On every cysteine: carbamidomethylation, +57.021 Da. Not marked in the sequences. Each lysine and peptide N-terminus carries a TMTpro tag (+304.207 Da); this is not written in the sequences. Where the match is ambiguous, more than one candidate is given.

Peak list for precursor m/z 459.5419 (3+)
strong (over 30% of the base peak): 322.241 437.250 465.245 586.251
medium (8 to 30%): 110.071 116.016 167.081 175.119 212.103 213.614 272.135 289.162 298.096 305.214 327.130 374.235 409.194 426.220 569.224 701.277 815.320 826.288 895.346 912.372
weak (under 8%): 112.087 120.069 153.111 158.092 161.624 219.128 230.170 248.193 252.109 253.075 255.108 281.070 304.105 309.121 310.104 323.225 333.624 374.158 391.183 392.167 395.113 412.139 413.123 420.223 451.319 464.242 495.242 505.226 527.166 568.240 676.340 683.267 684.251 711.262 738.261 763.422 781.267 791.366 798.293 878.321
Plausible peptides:
1. CPNDCHNR (prob. 99%)
Monoisotopic mass: 1375.6046 Da; Mass error: -0.5 ppm; Bonds covered: 7 of 7; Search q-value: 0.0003; From protein: Tenascin (Tnc, Q80YX1); Location: 439-446; Taxon: Mus musculus; Order not fixed by the main ion series: none
Peak annotations:
| m/z | ion |
|---|---|
| 110.071 | imm H |
| 112.087 | imm R-NH3 |
| 158.092 | y(1)-NH3+ |
| 175.119 | y(1)+ |
| 212.103 | internal PN |
| 213.614 | y(3)++ |
| 252.109 | internal HN |
| 272.135 | y(2)-NH3+ |
| 289.162 | y(2)+ |
| 298.096 | internal CH |
| 305.214 | tag ion |
| 327.130 | internal PND |
| 409.194 | y(3)-NH3+ |
| 412.139 | internal CHN |
| 413.123 | internal DCH |
| 426.220 | y(3)+ |
| 437.250 | a(1)+ |
| 465.245 | b(1)+ |
| 527.166 | internal NDCH |
| 568.240 | y(4)-H2O+ |
| 569.224 | y(4)-NH3+ |
| 586.251 | y(4)+ |
| 676.340 | b(3)+ |
| 683.267 | y(5)-H2O+ |
| 684.251 | y(5)-NH3+ |
| 701.277 | y(5)+ |
| 738.261 | internal PNDCHN |
| 791.366 | b(4)+ |
| 798.293 | y(6)-NH3+ |
| 815.320 | y(6)+ |
| 895.346 | y(7)-NH3+ |
| 912.372 | y(7)+ |

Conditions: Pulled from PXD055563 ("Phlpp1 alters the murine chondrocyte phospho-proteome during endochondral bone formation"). The sample comes from Mus musculus. Recorded for this sample: material: chondrocytes; extract: total protein (unenriched); fraction: 02. Digest: trypsin. Recorded on Orbitrap Fusion Lumos.